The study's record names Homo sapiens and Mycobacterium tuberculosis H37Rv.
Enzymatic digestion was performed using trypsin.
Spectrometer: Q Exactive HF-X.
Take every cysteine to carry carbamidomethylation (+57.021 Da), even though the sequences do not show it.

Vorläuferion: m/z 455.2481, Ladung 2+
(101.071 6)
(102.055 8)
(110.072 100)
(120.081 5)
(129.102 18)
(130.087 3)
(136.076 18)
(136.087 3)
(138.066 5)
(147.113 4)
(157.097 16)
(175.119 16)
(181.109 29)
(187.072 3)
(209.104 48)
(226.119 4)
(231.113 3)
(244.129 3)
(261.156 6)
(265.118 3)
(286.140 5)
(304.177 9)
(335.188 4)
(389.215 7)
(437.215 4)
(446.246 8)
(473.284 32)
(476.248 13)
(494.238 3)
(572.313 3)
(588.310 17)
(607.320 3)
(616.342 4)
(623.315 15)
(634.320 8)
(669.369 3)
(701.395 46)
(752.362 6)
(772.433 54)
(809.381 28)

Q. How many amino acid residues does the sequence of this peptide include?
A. A total of 8 residues.

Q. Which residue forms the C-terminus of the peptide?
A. Residue: arginine (R).

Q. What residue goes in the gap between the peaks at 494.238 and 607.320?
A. Spacing 113.082 -> leucine or isoleucine (L/I), residue mass 113.084.

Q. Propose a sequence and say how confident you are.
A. {"HALDGIQR": "secure, 99%"}

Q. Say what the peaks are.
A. y1 175.119; y4 473.284; y5 588.310; y6 701.395; y7 772.433; b2 209.104; b4 437.215; b5 494.238; b6 607.320; b3-H2O 304.177; a2 181.109; prec-H2O++ 446.246; int. LDG 286.140; imm. Q 101.071; imm. H 110.072

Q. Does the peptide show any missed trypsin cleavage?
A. Zero missed sites.